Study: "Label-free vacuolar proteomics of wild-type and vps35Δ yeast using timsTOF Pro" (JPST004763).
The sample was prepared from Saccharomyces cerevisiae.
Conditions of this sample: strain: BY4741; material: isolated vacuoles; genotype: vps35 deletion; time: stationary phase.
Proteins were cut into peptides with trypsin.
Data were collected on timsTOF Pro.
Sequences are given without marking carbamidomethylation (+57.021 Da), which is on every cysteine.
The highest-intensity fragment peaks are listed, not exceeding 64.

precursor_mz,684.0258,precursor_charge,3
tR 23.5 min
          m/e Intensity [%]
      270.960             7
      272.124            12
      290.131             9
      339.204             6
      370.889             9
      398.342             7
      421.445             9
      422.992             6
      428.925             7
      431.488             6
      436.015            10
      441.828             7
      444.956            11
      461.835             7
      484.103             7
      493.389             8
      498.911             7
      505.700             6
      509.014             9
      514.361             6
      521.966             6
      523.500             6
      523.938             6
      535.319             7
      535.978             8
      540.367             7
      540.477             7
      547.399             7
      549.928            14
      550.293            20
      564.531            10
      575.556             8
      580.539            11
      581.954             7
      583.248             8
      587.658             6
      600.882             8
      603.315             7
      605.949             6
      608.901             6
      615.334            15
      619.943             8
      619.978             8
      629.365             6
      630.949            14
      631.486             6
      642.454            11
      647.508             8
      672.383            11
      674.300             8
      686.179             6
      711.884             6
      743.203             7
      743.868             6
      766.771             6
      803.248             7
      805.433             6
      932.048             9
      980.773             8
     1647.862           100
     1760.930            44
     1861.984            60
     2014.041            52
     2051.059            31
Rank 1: TSTIPEDLGRIEYLLSDK
P(correct): 0.60
Also possible: other (confidence 0.40)
Ions assigned:
272.124	b(3)-H2O+
290.131	b(3)+
1647.862	y(14)+
1760.930	y(15)+
1861.984	y(16)+